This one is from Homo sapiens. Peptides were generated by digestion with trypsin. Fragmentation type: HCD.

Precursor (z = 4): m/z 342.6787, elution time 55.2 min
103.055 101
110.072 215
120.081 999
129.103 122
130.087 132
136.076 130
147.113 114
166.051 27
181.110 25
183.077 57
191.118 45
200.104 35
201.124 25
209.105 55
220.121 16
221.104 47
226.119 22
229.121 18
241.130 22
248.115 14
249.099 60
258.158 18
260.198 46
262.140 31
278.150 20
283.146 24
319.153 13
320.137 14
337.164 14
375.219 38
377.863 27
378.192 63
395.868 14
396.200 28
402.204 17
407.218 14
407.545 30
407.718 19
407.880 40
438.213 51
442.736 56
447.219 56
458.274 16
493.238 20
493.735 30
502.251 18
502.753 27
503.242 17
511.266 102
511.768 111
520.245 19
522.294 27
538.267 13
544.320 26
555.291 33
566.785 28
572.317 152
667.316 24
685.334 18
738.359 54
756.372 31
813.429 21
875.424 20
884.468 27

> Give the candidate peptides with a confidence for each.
{"FAQHAFRTFDK": "very high"}

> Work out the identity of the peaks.
147.113 (y_1), 262.140 (y_2), 813.429 (y_6), 407.218 (y_6(2+)), 884.468 (y_7), 442.736 (y_7(2+)), 511.266 (y_8(2+)), 407.545 (y_10(3+)), 129.103 (y_1-H2O), 130.087 (y_1-NH3), 502.753 (y_8-NH3(2+)), 566.785 (y_9-NH3(2+)), 191.118 (a_2), 181.110 (int HA-CO), 200.104 (int AQ), 209.105 (int HA), 258.158 (int RT), 337.164 (int AQH), 110.072 (imm(H)), 120.081 (imm(F)), 407.880 (y_10(3+) M+1), 511.768 (y_8(2+) M+1)